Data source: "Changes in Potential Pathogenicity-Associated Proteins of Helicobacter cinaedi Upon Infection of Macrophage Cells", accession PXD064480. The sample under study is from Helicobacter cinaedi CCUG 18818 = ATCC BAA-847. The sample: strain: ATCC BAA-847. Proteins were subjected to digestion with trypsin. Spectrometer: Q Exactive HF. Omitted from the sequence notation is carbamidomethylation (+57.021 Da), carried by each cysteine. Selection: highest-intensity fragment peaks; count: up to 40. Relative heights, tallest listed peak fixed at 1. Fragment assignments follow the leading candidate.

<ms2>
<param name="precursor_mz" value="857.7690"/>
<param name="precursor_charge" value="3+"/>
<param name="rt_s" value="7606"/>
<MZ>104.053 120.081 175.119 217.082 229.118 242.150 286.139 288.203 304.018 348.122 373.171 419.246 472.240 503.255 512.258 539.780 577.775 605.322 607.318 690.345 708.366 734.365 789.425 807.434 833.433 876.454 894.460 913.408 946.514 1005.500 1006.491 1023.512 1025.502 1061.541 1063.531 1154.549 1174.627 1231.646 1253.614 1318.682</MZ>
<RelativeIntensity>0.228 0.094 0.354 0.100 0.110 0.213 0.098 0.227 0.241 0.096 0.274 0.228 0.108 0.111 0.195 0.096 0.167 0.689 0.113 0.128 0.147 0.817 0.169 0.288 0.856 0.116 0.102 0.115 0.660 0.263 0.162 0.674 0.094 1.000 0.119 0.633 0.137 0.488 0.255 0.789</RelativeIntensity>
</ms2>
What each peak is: Imm-M at 104.053 | y1 at 175.119 | SE internal at 217.082 | VE internal at 229.118 | b2 at 242.150 | GLD internal at 286.139 | y2 at 288.203 | SEM internal at 348.122 | SGLD internal at 373.171 | y3 at 419.246 | b9-H2O++ at 503.255 | b9++ at 512.258 | b10++ at 577.775 | y4 at 605.322 | b5 at 607.318 | b6 at 708.366 | y5 at 734.365 | b7-H2O at 789.425 | b7 at 807.434 | y6 at 833.433 | b8-H2O at 876.454 | b8 at 894.460 | y7 at 946.514 | b9-H2O at 1005.500 | b9-NH3 at 1006.491 | b9 at 1023.512 | y8 at 1061.541 | b10 at 1154.549 | y9 at 1174.627 | y10 at 1231.646 | b11 at 1253.614 | y11 at 1318.682
ID: LQVEHTVSEMVSGLDLVEWMIR (0.99)
Error: -0.8 ppm; Cleavages seen: 18 of 21; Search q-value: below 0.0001; Protein: Biotin carboxylase (accC, A0AAI8QHF9); Residues: 300-321; Organism: Helicobacter cinaedi; Precursor neutral mass: 2570.285 Da; Order not shown by the fragments: L1-Q2, V3-H5